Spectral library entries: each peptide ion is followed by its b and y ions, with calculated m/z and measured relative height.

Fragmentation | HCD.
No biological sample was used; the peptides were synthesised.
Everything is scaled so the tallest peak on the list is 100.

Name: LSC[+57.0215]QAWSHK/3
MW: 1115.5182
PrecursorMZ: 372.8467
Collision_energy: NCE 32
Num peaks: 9
147.113 78 y(1)
201.123 26 b(2)
284.172 77 y(2)
371.204 95 y(3)
458.708 52 y(7)^2
502.224 40 y(8)^2
557.283 68 y(4)
628.320 100 y(5)
756.379 74 y(6)

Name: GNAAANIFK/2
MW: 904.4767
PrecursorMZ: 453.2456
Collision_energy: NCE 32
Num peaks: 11
147.113 23 y(1)
172.072 100 b(2)
243.109 29 b(3)
261.158 2 y(4)^2
294.181 58 y(2)
314.146 2 b(4)
407.265 14 y(3)
521.308 19 y(4)
592.345 95 y(5)
663.382 55 y(6)
734.420 40 y(7)

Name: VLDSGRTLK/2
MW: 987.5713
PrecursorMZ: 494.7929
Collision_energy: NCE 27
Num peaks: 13
147.113 16 y(1)
213.160 29 b(2)
328.187 9 b(3)
331.203 9 y(6)^2
388.717 15 y(7)^2
415.219 2 b(4)
445.259 40 y(8)^2
574.367 5 y(5)
661.399 24 y(6)
729.389 2 b(7)
776.426 100 y(7)
842.473 15 b(8)
889.510 18 y(8)

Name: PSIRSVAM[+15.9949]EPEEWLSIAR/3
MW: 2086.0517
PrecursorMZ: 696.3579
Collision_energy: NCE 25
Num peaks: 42
175.119 4 y(1)
185.092 3 b(2)
246.156 10 y(2)
298.176 1 b(3)
320.692 1 b(6)^2
356.211 6 b(7)^2
359.240 9 y(3)
373.221 4 y(6)^2
429.729 35 b(8)^2
437.743 1 y(7)^2
446.272 53 y(4)
454.277 4 b(4)
494.250 81 b(9)^2
541.309 1 b(5)
542.776 18 b(10)^2
550.790 100 y(9)^2
559.356 44 y(5)
607.298 24 b(11)^2
615.312 4 y(10)^2
640.378 8 b(6)
671.819 38 b(12)^2
688.829 4 y(11)^2
711.415 14 b(7)
724.348 2 y(12)^2
745.436 39 y(6)
764.859 16 b(13)^2
821.401 7 b(14)^2
858.450 14 b(8)
864.917 3 b(15)^2
874.478 23 y(7)
895.449 2 y(15)^2
921.459 1 b(16)^2
951.991 3 y(16)^2
987.493 44 b(9)
995.507 5 y(17)^2
1003.521 9 y(8)
1084.546 1 b(10)
1100.573 38 y(9)
1213.588 3 b(11)
1229.616 6 y(10)
1342.631 5 b(12)
1376.651 1 y(11)

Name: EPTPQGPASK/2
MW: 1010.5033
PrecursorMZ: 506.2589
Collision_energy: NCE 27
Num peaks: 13
147.113 7 y(1)
227.103 1 b(2)
234.145 10 y(2)
305.182 2 y(3)
342.687 100 y(7)^2
393.211 22 y(8)^2
402.235 12 y(4)
441.738 2 y(9)^2
459.256 48 y(5)
587.315 7 y(6)
610.283 2 b(6)
684.367 52 y(7)
785.415 11 y(8)

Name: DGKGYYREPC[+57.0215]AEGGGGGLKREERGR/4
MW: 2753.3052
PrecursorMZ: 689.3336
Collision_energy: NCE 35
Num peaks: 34
173.056 3 b(2)
175.119 11 y(1)
232.140 6 y(2)
259.146 2 y(4)^2
301.151 4 b(3)
358.172 13 b(4)
388.242 3 y(3)
420.704 2 b(7)^2
424.569 2 y(12)^3
443.576 4 y(13)^3
485.225 5 b(8)^2
486.590 2 y(14)^3
510.269 1 y(15)^3
517.284 3 y(4)
521.235 5 b(5)
533.751 2 b(9)^2
595.964 6 y(17)^3
607.839 2 y(11)^2
613.767 3 b(10)^2
636.350 9 y(12)^2
646.327 14 y(5)
649.285 3 b(11)^2
664.861 40 y(13)^2
691.012 6 y(19)^3
713.806 1 b(12)^2
729.382 17 y(14)^2
745.366 26 y(20)^3
764.901 15 y(15)^2
799.721 33 y(21)^3
818.728 100 y(22)^3
844.916 3 y(16)^2
861.426 4 y(23)^3
893.442 9 y(17)^2
969.442 5 b(8)

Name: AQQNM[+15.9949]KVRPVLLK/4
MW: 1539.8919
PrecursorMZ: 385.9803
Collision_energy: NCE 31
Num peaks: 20
147.113 100 y(1)
200.103 28 b(2)
260.197 27 y(2)
285.205 6 y(5)^2
363.255 14 y(6)^2
367.239 4 y(9)^3
373.281 7 y(3)
405.253 6 y(10)^3
412.789 29 y(7)^2
447.939 5 y(11)^3
476.837 23 y(8)^2
550.355 10 y(9)^2
569.402 11 y(5)
584.816 7 b(10)^2
607.376 18 y(10)^2
641.358 4 b(11)^2
671.405 2 y(11)^2
725.503 3 y(6)
824.572 3 y(7)
952.667 2 y(8)

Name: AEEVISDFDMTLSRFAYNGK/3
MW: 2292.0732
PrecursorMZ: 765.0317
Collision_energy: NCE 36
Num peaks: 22
147.113 17 y(1)
201.087 100 b(2)
204.134 25 y(2)
318.177 19 y(3)
330.130 60 b(3)
429.198 9 b(4)
481.241 5 y(4)
528.285 5 y(9)^2
552.278 4 y(5)
578.809 3 y(10)^2
644.329 10 y(11)^2
701.843 3 y(12)^2
744.341 5 b(7)
775.377 4 y(13)^2
855.447 4 y(7)
876.406 16 y(15)^2
932.949 5 y(16)^2
942.479 20 y(8)
1055.563 12 y(9)
1156.611 23 y(10)
1287.651 10 y(11)
1402.678 10 y(12)

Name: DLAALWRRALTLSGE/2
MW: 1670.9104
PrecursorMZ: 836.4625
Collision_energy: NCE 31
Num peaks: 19
148.060 5 y(1)
205.082 5 y(2)
229.118 7 b(2)
292.114 8 y(3)
300.155 10 b(3)
371.193 8 b(4)
405.198 3 y(4)
484.277 3 b(5)
506.246 4 y(5)
583.843 2 b(10)^2
594.828 2 y(10)^2
634.367 5 b(11)^2
690.909 3 b(12)^2
722.407 5 y(13)^2
734.425 4 b(13)^2
762.936 7 b(14)^2
778.949 100 y(14)^2
826.457 3 b(7)
846.468 5 y(8)